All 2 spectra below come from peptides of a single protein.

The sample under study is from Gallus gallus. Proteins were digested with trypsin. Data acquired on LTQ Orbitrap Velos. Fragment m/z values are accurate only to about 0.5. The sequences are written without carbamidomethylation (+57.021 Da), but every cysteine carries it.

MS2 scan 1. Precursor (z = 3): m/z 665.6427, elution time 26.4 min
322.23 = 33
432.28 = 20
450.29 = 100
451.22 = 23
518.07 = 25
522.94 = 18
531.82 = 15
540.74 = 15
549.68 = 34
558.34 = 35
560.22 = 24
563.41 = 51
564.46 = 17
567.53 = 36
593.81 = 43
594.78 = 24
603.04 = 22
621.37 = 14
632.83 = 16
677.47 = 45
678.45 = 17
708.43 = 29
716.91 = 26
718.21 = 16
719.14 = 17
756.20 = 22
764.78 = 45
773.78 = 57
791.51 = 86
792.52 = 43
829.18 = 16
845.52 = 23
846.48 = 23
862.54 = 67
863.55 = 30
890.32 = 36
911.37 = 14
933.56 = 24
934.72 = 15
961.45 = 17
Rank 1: SEKSQGGGDDTAANNIQFR (0.99)
Peak annotations: y3 at 450.29; y6 at 791.51; y7 at 862.54; b16(2+) at 773.78; y4 at 563.41; y5 at 677.47; y6+i at 792.52; y17(3+) or b13-H2O(2+) at 593.81; b12(2+) at 567.53; y17(2+) at 890.32; b12-H2O(2+) at 558.34; y2 at 322.23; y7+i at 863.55; b15(2+) at 716.91; y9(2+) at 518.07; y8 at 933.56; b5 at 560.22; y7-NH3 at 845.52; y3+i at 451.22; b13(2+) at 603.04; b4 at 432.28; b11-H2O(2+) at 522.94; b10 at 961.45; y5+i at 678.45; y4+i at 564.46; y11(2+) at 632.83; y8+i at 934.72; b11(2+) at 531.82; b18(2+) at 911.37

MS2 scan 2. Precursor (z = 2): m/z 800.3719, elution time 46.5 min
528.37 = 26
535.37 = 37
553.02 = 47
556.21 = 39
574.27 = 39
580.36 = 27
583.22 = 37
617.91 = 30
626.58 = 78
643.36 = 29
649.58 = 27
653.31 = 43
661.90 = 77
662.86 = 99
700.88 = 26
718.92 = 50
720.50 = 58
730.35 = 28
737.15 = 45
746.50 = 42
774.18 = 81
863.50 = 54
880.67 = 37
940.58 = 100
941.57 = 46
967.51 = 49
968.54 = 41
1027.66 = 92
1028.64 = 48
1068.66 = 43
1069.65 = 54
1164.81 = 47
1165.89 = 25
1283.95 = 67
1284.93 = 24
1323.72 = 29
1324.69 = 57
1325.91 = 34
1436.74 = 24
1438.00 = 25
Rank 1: QFCHSGYANGFALK (0.99)
Peak annotations: y9 at 940.58; y12(2+) at 662.86; y10 at 1027.66; y7 at 720.50; y12 at 1324.69; y10+i at 1028.64; y11 at 1164.81; y9+i at 941.57; y5 at 535.37; b12-NH3 at 1323.72; b5-NH3 at 643.36; y6 at 649.58; y11+i at 1165.89; b13-NH3 at 1436.74

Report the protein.
Vitelline membrane outer layer protein 1 (VMO1, P41366).

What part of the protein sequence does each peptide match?
QFCHSGYANGFALK (44-57), SEKSQGGGDDTAANNIQFR (111-129).

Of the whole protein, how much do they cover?
18% coverage, from 33 of 183 residues.